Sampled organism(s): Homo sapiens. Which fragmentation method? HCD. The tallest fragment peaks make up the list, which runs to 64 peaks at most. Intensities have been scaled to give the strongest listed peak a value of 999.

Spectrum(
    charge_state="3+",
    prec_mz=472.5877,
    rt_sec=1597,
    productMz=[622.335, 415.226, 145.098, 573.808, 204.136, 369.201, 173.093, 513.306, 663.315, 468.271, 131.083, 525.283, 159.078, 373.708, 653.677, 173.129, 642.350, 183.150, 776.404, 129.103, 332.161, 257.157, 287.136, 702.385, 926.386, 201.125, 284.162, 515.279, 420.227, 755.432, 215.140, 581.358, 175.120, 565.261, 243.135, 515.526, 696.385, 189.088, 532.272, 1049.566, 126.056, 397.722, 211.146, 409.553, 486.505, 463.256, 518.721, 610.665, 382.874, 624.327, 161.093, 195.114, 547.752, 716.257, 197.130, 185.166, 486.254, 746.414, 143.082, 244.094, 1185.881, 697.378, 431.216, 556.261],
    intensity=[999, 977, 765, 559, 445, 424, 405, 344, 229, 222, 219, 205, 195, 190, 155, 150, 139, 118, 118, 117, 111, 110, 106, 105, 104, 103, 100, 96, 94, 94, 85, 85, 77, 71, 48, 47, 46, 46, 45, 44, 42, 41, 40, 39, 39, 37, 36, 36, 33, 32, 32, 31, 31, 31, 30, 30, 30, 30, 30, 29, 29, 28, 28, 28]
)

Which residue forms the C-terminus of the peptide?
R, arginine.

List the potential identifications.
1. TAPPPQQDLVGHR 0.99

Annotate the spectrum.
- 145.098: a2
- 173.093: b2
- 175.120: y1
- 195.114: int(PP)
- 244.094: int(QD)
- 369.201: y3
- 382.874: y10^3+
- 415.226: y11^3+
- 420.227: int(PPPQ)
- 468.271: y4
- 525.283: y9^2+
- 573.808: y10^2+
- 581.358: y5
- 622.335: y11^2+
- 663.315: int(PPPQQD)
- 696.385: y6
- 1049.566: y9